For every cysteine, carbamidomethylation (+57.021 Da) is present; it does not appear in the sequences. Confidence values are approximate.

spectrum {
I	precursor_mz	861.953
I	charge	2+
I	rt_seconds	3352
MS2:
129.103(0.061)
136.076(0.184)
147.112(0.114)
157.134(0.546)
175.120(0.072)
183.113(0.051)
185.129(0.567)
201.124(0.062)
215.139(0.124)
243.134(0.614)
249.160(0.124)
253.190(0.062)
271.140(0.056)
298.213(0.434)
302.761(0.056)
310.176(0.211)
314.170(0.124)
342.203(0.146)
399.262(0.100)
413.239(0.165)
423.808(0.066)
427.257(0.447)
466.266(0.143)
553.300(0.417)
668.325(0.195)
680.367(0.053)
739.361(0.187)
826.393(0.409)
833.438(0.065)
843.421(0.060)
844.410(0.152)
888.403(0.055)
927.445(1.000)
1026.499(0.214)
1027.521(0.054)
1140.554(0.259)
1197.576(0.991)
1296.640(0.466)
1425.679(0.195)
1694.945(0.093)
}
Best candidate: AILEVGNVTSADSGVYK - 0.99
Bonds covered: 14 of 16
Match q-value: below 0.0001
Taxon: Drosophila melanogaster
Observed mass: 1721.891 Da
Order not shown by the fragments: A1-I2, G14-V15
Peak identities: 927.445 is y9, 1197.576 is y12, 243.134 is int. LE, 185.129 is b2, 157.134 is a2, 1296.640 is y13, 427.257 is b4, 298.213 is b3, 553.300 is y5, 826.393 is y8, 1140.554 is y11, 1026.499 is y10, 310.176 is y2, 1425.679 is y14, 668.325 is y6, 739.361 is y7, 136.076 is Y immonium, 342.203 is int. LEV, 466.266 is y4, 215.139 is int. LE-CO, 147.112 is y1, 399.262 is a4, 201.124 is int. VT, 129.103 is y1-H2O, 271.140 is int. VGN, 680.367 is b7-NH3, 183.113 is int. VT-H2O

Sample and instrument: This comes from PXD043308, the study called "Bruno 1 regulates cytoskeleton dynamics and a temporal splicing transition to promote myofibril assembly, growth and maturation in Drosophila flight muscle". Derived from Drosophila melanogaster. Sample details: material: flight muscle. For digestion, trypsin was used. Acquisition: HCD on Q Exactive HF.